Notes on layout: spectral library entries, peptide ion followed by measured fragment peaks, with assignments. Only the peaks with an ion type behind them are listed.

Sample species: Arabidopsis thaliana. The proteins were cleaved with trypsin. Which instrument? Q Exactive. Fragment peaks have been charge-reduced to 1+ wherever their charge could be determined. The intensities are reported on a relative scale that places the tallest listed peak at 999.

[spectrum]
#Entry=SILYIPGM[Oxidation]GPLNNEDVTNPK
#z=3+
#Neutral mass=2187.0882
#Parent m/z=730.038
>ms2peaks
173.129   515 a2+
201.123   549 b2+
244.166   430 y2+
249.160   230 int. LY-CO
277.154   257 int. LY
302.118   157 int. PGM[Oxidation]
314.208   727 b3+
358.210   134 y3+
359.142   57 int. PGM[Oxidation]G
449.279   91 a4+
459.257   249 y4+
477.271   323 b4+
673.354   173 y6+
683.298   56 int. PLNNED
827.474   560 b8-CH4SO+
916.444   55 y8+
1030.483   163 y9+
1297.630   61 y12+
1534.755   556 y15-CH4SO+
1598.751   999 y15+
Conf.: 0.95